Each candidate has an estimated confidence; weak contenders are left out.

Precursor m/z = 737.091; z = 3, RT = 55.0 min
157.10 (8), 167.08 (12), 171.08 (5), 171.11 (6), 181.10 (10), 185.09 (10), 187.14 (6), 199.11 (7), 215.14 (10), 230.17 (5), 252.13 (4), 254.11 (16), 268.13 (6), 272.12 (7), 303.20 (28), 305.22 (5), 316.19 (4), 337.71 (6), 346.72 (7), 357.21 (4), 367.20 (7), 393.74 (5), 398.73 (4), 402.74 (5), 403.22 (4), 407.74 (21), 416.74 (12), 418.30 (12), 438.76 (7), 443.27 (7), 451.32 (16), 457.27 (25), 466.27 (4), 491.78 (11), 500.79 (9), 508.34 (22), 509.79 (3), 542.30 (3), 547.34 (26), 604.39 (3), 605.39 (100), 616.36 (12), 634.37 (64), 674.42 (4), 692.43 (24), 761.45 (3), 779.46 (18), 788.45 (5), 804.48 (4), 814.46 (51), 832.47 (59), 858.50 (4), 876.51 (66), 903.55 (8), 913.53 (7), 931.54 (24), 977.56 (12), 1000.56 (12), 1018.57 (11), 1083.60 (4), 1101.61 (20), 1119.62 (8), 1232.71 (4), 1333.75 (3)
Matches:
1. [TMTpro]-LESPTVSTLTPSSPGK[TMTpro] (99%)
PTMs: a TMTpro tag on the N-terminus and a TMTpro tag on K16
Formula: C85[13C]14H167N19[15N]4O32
Theoretical neutral mass: 2208.2499 Da
Share of listed intensity explained: 84%
Bond coverage: 14 of 15
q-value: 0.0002
Source protein: Pyrroline-5-carboxylate reductase 2 (PYCR2, Q96C36)
Position in protein: 292-307
Protein's organism: Homo sapiens
Neutral mass: 2208.251 Da
Order taken from the database: P4-T5
Fragment annotation:
y1: 451.32
y2: 508.34
y3: 605.39
y3 2+: 303.20
y4: 692.43
y4 2+: 346.72
y5: 779.46
y6: 876.51
y6 2+: 438.76
y7: 977.56
y13 2+: 788.45
b1: 418.30
b2: 547.34
b3: 634.37
b5: 832.47
b6: 931.54
b7: 1018.57
b8: 1119.62
b9: 1232.71
b10: 1333.75
y4-H2O: 674.42
y4-H2O 2+: 337.71
y5-H2O: 761.45
y6-H2O: 858.50
b3-H2O: 616.36
b5-H2O: 814.46
b6-H2O: 913.53
b7-H2O: 1000.56
b8-H2O: 1101.61
a5: 804.48
a6: 903.55
internal-SP-CO: 157.10
internal-SP-H2O: 167.08
internal-PT-CO: 171.11
internal-PT-H2O: 181.10
internal-SP: 185.09
internal-TL-CO: 187.14
internal-PT: 199.11
internal-TL: 215.14
internal-PSS-H2O: 254.11
internal-PSS: 272.12
internal-TLT: 316.19
internal-STLT: 403.22
tag ion: 305.22

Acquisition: Sample origin: Homo sapiens. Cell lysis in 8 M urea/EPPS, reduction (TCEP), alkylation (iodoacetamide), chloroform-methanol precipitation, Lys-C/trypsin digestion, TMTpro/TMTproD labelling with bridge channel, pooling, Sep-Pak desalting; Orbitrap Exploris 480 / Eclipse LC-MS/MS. The sample: material: cells. Proteins were cut into peptides with trypsin. Acquired with HCD fragmentation.